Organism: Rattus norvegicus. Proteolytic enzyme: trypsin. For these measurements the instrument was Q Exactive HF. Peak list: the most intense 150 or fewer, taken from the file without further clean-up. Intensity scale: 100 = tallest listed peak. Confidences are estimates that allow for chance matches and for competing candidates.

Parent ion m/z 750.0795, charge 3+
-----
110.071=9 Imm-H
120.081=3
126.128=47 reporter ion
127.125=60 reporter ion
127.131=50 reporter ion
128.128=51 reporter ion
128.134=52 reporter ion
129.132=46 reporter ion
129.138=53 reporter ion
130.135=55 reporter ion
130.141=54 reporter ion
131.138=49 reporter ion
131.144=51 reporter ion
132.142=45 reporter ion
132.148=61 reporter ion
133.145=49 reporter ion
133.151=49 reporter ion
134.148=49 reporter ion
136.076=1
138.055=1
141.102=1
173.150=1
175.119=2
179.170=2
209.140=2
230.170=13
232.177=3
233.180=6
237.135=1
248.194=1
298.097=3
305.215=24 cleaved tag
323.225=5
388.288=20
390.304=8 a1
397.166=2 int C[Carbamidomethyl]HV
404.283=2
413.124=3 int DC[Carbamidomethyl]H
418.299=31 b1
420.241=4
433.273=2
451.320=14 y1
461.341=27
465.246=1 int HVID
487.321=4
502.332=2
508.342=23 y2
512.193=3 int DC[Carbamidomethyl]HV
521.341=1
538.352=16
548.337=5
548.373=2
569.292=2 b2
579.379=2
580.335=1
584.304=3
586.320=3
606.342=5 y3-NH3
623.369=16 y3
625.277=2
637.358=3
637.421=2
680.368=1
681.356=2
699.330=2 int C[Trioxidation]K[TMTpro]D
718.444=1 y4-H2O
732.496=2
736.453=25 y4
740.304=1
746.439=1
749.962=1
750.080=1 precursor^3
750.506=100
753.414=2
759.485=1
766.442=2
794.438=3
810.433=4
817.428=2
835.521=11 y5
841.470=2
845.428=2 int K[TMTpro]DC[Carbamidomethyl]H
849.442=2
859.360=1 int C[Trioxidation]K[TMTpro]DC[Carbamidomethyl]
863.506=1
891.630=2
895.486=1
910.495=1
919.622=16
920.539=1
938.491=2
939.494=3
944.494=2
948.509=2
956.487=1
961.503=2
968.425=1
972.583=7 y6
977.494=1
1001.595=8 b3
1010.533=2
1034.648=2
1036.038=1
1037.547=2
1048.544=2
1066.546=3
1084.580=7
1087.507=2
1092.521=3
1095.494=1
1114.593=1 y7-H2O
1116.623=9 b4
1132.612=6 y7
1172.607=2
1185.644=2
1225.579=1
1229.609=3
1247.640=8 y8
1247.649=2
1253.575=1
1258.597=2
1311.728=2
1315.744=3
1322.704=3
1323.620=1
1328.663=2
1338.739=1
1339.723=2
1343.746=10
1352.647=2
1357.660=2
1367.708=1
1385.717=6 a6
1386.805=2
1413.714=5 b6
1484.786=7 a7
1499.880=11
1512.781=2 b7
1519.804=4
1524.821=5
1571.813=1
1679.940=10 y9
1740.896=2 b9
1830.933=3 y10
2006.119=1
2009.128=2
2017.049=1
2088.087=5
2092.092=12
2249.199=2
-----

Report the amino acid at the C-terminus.
Lysine (K).

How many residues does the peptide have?
Number of residues: 11.

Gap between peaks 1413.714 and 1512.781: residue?
It works out to 99.067, which fits valine (V) (residue mass 99.068).

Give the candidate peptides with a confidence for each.
[TMTpro]-LC[Trioxidation]K[TMTpro]DC[Carbamidomethyl]HVIDGK[TMTpro]
Match probability: 0.90